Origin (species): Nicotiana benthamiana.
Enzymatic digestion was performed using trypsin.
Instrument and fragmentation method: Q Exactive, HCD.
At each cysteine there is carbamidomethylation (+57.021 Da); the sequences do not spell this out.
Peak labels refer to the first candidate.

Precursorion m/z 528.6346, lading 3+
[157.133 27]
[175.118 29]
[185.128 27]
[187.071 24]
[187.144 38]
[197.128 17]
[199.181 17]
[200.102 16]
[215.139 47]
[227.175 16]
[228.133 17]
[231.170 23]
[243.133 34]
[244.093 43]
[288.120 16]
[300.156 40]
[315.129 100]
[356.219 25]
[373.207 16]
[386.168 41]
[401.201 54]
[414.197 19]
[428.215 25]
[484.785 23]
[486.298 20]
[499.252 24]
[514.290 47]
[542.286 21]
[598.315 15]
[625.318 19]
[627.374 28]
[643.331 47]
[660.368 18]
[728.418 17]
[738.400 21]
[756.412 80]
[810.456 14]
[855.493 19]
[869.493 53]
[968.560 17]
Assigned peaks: 231.170 y2 +LV, 215.139 b2 +IT, 401.201 b4 +GE, 514.290 b5 +I, 627.374 b6 +L, 756.412 b7 +E, 869.493 b8 +I, 968.560 b9 +V, 598.315 y7-18, 810.456 y9-18, 197.128 b2-18, 738.400 b7-18, 187.144 a2, 373.207 a4, 728.418 a7, 200.102 int AGA, 228.133 int VAG, 244.093 int GAD, 288.120 int TGE, 300.156 int GEI, 315.129 int AGAD, 356.219 int EIL
Best candidate: ITGEILEIVAGADALV
How sure: 0.99
Chemical formula: C71H122N16O24; Error: +0.1 ppm; Intensity explained: 62%